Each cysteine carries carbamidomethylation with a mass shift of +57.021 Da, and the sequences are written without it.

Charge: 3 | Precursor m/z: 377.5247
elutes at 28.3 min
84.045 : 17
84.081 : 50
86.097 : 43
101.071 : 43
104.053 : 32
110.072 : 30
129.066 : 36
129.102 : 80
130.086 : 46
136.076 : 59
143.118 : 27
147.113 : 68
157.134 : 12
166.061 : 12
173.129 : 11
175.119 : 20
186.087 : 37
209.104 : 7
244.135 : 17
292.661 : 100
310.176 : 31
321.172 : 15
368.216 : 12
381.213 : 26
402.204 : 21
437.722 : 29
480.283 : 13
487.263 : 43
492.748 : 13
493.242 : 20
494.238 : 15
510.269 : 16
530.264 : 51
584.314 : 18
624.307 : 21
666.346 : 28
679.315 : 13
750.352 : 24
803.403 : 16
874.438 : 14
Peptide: AGQAHDAVAYK (99%)
Precursor error: +0.6 ppm
Share of listed intensity explained: 64%
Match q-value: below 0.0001
Source protein: Malate synthase G (glcB, Q9I636)
Residues: 72-82
Protein's organism: Pseudomonas aeruginosa
Measured neutral mass: 1129.552 Da
What each peak is:
129.102 y1-H2O+
147.113 y1+
136.076 imm(Y)
530.264 y10++
84.081 imm(K-NH3)
130.086 y1-NH3+
101.071 a2+
186.087 internal GQ
129.066 b2+
310.176 y2+
110.072 imm(H)
437.722 y8++
666.346 y6+
381.213 y3+
750.352 b8+
402.204 y7++
493.242 y9-NH3++
84.045 imm(Q-NH3)
803.403 y7+
874.438 y8+
492.748 y9-H2O++
480.283 y4+
209.104 internal AH

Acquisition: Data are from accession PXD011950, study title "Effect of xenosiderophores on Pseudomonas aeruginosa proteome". Sample: Pseudomonas aeruginosa PAO1. Experimental condition: strain: PAO1; material: cell lysate; medium: iron-starvation medium. The sample was digested using trypsin. Spectrometer: Q Exactive.